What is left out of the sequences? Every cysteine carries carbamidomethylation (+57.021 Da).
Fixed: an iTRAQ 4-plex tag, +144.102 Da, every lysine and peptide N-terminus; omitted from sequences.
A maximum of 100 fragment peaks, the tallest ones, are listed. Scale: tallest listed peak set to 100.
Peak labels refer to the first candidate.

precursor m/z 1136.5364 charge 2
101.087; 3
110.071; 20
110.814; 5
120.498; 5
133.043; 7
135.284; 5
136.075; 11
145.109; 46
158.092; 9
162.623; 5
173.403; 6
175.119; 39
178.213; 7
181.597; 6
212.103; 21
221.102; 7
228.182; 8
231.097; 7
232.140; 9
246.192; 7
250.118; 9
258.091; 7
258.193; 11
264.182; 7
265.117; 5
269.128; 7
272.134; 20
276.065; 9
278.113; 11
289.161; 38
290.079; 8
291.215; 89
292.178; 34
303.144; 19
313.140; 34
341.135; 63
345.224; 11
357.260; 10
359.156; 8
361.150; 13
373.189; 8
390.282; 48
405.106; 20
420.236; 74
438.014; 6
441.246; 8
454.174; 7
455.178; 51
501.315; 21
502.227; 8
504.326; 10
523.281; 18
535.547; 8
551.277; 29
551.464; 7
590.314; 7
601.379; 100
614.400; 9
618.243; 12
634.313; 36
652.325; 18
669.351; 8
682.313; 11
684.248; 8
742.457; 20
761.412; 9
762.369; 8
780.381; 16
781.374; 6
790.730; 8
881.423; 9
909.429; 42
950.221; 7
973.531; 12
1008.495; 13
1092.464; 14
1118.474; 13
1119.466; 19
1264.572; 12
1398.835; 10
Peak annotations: 291.215 [y1], 390.282 [y2], 504.326 [y3], 601.379 [y4], 761.412 [y5], 1264.572 [y9], 292.178 [b1], 420.236 [b2], 551.277 [b3], 652.325 [b4], 780.381 [b5], 909.429 [b6], 1008.495 [b7], 634.313 [b4-H2O], 762.369 [b5-H2O], 264.182 [a1], 523.281 [a3], 212.103 [PN internal], 258.091 [CP internal], 276.065 [CD internal], 290.079 [EC internal], 359.156 [TQE internal], 405.106 [CDE internal], 133.043 [immonium C(cam)], 145.109 [tag ion]
Peptide: FQMTQEVVCDECPNVK
Match confidence: confident, 99%
Modifications: only the fixed ones
Elemental formula: C90[13C]6H154N24[15N]2O31S3
Explained intensity: 49%
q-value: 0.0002
Protein match: DnaJ homolog subfamily B member 11 (Dnajb11, Q99KV1)
Species: Mus musculus

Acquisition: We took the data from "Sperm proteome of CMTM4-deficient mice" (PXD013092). The sample is from Mus musculus. Sample details: material: sperm; itraq mix: Cmtm4 knockout and wild type. The protease used was trypsin. Instrument of acquisition: Q Exactive.